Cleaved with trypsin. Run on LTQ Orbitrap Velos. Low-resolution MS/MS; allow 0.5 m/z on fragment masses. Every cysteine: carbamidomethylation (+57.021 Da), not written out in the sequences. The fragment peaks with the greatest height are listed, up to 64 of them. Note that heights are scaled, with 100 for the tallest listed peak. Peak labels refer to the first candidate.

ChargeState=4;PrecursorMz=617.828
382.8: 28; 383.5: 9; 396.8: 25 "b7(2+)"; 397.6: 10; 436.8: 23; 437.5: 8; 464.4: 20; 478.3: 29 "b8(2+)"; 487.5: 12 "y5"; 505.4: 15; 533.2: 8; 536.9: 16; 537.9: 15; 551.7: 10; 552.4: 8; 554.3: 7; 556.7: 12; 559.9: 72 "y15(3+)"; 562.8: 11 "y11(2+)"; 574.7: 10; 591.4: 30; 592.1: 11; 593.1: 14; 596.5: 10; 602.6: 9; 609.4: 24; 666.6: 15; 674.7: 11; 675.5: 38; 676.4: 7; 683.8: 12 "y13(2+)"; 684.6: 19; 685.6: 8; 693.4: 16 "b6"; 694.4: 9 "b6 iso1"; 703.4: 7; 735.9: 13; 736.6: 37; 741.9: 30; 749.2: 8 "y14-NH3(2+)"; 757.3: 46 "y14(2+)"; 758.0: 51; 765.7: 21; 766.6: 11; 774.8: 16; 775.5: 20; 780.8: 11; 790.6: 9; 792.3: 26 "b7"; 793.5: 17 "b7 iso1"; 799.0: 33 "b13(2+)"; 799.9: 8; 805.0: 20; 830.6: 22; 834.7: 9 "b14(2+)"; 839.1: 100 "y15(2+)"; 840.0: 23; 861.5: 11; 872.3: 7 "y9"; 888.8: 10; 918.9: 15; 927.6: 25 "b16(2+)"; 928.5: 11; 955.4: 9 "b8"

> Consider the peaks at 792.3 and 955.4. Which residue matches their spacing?
The observed gap, 163.1, agrees with the residue mass of tyrosine (Y), 163.1.

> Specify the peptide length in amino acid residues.
It has 22 residues.

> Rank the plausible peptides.
KRGFGFVYFQNHDAADKAAVVK
Probability: 0.99

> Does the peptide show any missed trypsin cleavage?
3; cleavage was missed after K1, R2 and K17.

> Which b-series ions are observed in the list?
b6, b7, b8, b13, b14 and b16.

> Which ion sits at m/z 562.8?
The peak at m/z 562.8 is assigned to y11(2+), which represents the last 11 residues (HDAADKAAVVK), charge 2+.

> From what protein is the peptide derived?
Heterogeneous nuclear ribonucleoprotein A0 (HNRNPA0, Q13151), residues 138 to 159.